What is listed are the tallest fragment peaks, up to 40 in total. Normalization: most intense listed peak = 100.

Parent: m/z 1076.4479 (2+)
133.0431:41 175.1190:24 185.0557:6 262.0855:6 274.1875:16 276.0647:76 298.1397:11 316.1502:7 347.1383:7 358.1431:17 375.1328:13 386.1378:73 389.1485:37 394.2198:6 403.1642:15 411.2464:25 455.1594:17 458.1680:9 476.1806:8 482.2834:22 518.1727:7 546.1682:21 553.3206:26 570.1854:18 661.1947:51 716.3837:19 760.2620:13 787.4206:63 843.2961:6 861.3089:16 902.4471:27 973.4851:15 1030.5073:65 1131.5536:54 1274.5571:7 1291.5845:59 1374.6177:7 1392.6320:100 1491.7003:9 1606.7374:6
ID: C(pyrocam)ELC(cam)DVTC(cam)TGADAYAAHVR
Posterior probability: 70%
Next best: anything else (prob. 30%)
Neutral mass: 2150.881 Da
Peak assignments: 1392.6320 (y13), 276.0647 (internal C(cam)D), 386.1378 (b3), 1030.5073 (y10), 787.4206 (y7), 1291.5845 (y12), 1131.5536 (y11), 661.1947 (b5), 133.0431 (Imm-C(cam)), 389.1485 (internal LC(cam)D), 902.4471 (y8), 553.3206 (y5), 411.2464 (y3), 175.1190 (y1), 482.2834 (y4), 546.1682 (b4), 716.3837 (y6), 358.1431 (a3), 861.3089 (b7), 274.1875 (y2), 973.4851 (y9), 403.1642 (internal ELC(cam)), 760.2620 (b6), 375.1328 (internal C(cam)DV), 298.1397 (internal DVT-H2O), 1491.7003 (y14), 476.1806 (internal C(cam)DVT), 316.1502 (internal DVT), 1274.5571 (y12-NH3), 1374.6177 (y13-H2O), 518.1727 (a4), 843.2961 (b7-H2O), 262.0855 (internal TC(cam)), 394.2198 (y3-NH3), 1606.7374 (y15)

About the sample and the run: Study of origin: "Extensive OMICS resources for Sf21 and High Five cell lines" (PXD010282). Species in the dataset: Spodoptera frugiperda and Trichoplusia ni. Conditions of this sample: strain: Sf21; material: cells; extract: tryptic peptides, high pH reversed-phase prefractionated; method: MaxQuant Andromeda peak list, HCD FTMS. enzyme=trypsin. Fragment m/z values are singly charged equivalents where a charge could be assigned, and as recorded otherwise.